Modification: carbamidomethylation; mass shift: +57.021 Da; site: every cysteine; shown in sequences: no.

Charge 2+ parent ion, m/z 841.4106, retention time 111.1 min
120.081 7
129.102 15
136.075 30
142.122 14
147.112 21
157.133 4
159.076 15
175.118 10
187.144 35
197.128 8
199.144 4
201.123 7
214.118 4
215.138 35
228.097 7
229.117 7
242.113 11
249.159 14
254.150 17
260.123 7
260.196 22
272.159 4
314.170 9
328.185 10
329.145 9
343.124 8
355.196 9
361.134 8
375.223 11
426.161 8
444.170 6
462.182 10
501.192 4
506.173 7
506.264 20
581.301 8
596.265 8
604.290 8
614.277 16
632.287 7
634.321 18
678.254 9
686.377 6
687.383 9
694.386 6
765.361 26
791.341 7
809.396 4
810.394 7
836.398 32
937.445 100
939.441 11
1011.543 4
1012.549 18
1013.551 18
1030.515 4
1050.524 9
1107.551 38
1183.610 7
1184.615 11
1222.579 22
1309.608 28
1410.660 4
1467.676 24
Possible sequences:
1. ITGTSDGITAMQMDIK, 0.99
Mods: none
Formula: C69H120N18O26S2
Calculated monoisotopic mass: 1680.8063 Da
Precursor error: +0.2 ppm
Share of listed intensity explained: 68%
Bond coverage: 14 of 15
Identified fragments:
120.081 7 unknown
129.102 15 y1-H2O
136.075 30 unknown
142.122 14 unknown
147.112 21 y1
157.133 4 unknown
159.076 15 internal-TG
175.118 10 unknown
187.144 35 a2
197.128 8 b2-H2O
199.144 4 unknown
201.123 7 internal-DI-CO
214.118 4 unknown
215.138 35 b2
228.097 7 unknown
229.117 7 internal-DI
242.113 11 internal-TGT-H2O
249.159 14 unknown
254.150 17 b3-H2O
260.123 7 internal-TGT
260.196 22 y2
272.159 4 b3
314.170 9 unknown
328.185 10 unknown
329.145 9 unknown
343.124 8 unknown
355.196 9 b4-H2O
361.134 8 internal-GTSD
375.223 11 y3
426.161 8 unknown
444.170 6 unknown
462.182 10 internal-AMQM
501.192 4 unknown
506.173 7 internal-MQMD
506.264 20 y4
581.301 8 unknown
596.265 8 unknown
604.290 8 a7
614.277 16 b7-H2O
632.287 7 b7
634.321 18 y5
678.254 9 unknown
686.377 6 unknown
687.383 9 unknown
694.386 6 unknown
765.361 26 y6
791.341 7 unknown
809.396 4 unknown
810.394 7 unknown
836.398 32 y7
937.445 100 y8
939.441 11 unknown
1011.543 4 unknown
1012.549 18 unknown
1013.551 18 unknown
1030.515 4 unknown
1050.524 9 y9
1107.551 38 y10
1183.610 7 unknown
1184.615 11 unknown
1222.579 22 y11
1309.608 28 y12
1410.660 4 y13
1467.676 24 y14

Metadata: Conditions of this sample: organism: microbial mat metagenome (Epsilon- and Gammaproteobacteria); material: filamentous microbial biofilm; setting: shallow-water marine gas vent, about 3 m depth; extract: total protein, Laemmli buffer and urea, in-gel trypsin digest; method: label-free nanoLC-MS/MS, C18, Q Exactive HF, data-dependent acquisition. Digested with trypsin.